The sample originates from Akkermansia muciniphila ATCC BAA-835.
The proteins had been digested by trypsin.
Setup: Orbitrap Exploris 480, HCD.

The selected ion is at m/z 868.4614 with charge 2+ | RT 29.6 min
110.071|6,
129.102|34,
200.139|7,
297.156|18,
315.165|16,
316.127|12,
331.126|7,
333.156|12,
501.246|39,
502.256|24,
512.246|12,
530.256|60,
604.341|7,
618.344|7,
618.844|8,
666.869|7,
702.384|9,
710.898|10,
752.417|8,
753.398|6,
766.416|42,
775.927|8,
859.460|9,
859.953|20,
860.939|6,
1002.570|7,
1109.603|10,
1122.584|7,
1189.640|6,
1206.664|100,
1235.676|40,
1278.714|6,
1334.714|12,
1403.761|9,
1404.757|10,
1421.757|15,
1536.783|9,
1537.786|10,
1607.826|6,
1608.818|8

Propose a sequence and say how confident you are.
#1 KADSGAPPLRELPAQW - 99%

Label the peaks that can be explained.
333.156	y2
501.246	y4
1109.603	y9
1206.664	y10
1334.714	y12
1421.757	y13
1536.783	y14
1607.826	y15
200.139	b2
315.165	b3
530.256	b6
1122.584	b11
1235.676	b12
618.344	b12^2
666.869	b13^2
1403.761	b14
702.384	b14^2
766.416	b15^2
316.127	y2-NH3
1189.640	y10-NH3
297.156	b3-H2O
512.246	b6-H2O
859.460	parent-H2O^2
859.953	parent-NH3^2
331.126	internal-ADSG
618.844	b12^2+i
1404.757	b14+i
1537.786	y14+i
1608.818	y15+i

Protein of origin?
PEGA domain-containing protein (Amuc_1752, B2UML4), residues 111 to 126.

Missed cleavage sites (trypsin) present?
n = 2; after K1 and R10.

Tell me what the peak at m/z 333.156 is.
The peak at m/z 333.156 comes from y2, that is, the last 2 residues (QW), charge 1+.